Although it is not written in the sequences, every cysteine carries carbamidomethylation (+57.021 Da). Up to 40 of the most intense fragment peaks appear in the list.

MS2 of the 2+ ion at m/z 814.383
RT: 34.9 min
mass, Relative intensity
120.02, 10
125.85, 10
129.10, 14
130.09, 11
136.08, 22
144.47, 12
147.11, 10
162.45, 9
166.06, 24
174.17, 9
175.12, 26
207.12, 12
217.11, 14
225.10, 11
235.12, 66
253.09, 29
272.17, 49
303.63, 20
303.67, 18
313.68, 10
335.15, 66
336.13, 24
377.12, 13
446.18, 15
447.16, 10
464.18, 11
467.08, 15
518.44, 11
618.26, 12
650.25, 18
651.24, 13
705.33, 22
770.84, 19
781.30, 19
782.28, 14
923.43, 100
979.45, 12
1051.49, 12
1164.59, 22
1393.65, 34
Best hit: PHGGDLQPPACPEPR
Probability correct: 90%
Other possibilities: none
PTMs: only the fixed ones | Formula: C69H106N22O22S | Monoisotopic mass: 1626.7573 Da | Explained intensity: 45% | Residues the ladder does not order: P1-H2, G3-D5, P8-E13
Annotated peaks: 175.12 [y1], 207.12 [a2], 217.11 [b2-18], 235.12 [b2], 272.17 [y2], 446.18 [b5-18], 464.18 [b5], 705.33 [b7], 923.43 [y8], 1051.49 [y9], 1164.59 [y10], 1393.65 [y13]

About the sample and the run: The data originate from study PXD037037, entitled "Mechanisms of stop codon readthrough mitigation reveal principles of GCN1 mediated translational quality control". Species listed for the study: Caenorhabditis elegans and Homo sapiens. Digestion: trypsin. The measurements used Q Exactive HF as the mass spectrometer and HCD for fragmentation.